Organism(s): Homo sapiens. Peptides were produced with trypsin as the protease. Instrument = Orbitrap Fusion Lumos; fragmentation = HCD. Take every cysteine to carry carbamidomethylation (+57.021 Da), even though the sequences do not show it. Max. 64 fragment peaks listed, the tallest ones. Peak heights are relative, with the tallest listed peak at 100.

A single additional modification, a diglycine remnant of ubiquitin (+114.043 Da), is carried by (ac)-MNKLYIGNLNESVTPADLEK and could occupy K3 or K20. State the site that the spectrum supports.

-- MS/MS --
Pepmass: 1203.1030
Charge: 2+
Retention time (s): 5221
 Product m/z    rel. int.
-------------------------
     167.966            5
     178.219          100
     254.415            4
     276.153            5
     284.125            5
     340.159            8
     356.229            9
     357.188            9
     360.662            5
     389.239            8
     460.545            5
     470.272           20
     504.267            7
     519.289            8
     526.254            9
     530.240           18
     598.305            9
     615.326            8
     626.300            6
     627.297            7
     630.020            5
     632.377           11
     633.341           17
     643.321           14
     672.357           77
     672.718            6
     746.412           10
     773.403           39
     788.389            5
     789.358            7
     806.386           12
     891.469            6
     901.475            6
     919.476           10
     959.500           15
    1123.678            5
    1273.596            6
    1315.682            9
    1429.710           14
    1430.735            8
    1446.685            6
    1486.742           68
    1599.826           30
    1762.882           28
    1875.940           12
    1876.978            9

y6+ at 672.357, y7+ at 773.403 and y14+ at 1486.742 can be matched with the modification on K3, but not with it on K20. The peptide is (ac)-MNK(gg)LYIGNLNESVTPADLEK, with the modification on K3.

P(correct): 99%
Ions assigned: y2+ = 276.153, int. PAD = 284.125, int. K(gg)L = 356.229, int. NK(gg) = 357.188, y3+ = 389.239, int. NK(gg)L = 470.272, y4+ = 504.267, int. K(gg)LY = 519.289, int. PADLE = 526.254, b3+ = 530.240, a4+ = 615.326, b4-NH3+ = 626.300, int. K(gg)LYI = 632.377, b4+ = 643.321, y6+ = 672.357, y7+ = 773.403, b5-NH3+ = 789.358, b5+ = 806.386, a6+ = 891.469, b6+ = 919.476, y9+ = 959.500, y12+ = 1315.682, y13+ = 1429.710, b11+ = 1446.685, y14+ = 1486.742, y15+ = 1599.826, y16+ = 1762.882, y17+ = 1875.940